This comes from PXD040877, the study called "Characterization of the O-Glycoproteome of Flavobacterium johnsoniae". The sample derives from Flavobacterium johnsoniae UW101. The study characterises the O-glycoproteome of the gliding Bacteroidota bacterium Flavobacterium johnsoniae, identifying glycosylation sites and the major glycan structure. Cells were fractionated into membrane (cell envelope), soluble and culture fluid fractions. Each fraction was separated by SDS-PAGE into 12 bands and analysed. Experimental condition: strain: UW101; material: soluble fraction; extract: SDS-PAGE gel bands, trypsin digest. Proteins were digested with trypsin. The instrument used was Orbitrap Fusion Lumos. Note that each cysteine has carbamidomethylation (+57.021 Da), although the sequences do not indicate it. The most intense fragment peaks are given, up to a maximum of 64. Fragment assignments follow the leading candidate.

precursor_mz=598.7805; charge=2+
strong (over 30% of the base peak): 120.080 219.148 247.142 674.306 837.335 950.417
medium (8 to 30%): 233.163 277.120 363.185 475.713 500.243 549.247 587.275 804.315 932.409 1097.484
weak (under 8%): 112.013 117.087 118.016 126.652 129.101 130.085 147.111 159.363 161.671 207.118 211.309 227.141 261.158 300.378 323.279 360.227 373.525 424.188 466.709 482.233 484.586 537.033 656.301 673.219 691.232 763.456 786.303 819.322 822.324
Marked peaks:
mz,ion
147.11,y1
363.19,y3
500.24,y4
587.28,y5
674.31,y6
837.34,y7
950.42,y8
475.71,y8 2+
1097.48,y9
549.25,y9 2+
247.14,b2
360.23,b3
129.10,y1-H2O
130.09,y1-NH3
482.23,y4-H2O
656.30,y6-H2O
819.32,y7-H2O
932.41,y8-H2O
466.71,y8-H2O 2+
219.15,a2
233.16,int. FL-CO
261.16,int. FL
277.12,int. LM[Dioxidation]
424.19,int. FLM[Dioxidation]
120.08,immonium F
First choice: VFLM[Dioxidation]SSHSEK (prob. 90%)
Chemical formula: C51H81N13O18S
Intensity explained: 90%
Source protein: Putative tRNA (cytidine(34)-2'-O)-methyltransferase (Fjoh_0078, A5FNU8)
Location: 76-85
Organism: Flavobacterium johnsoniae
Measured neutral mass: 1195.546 Da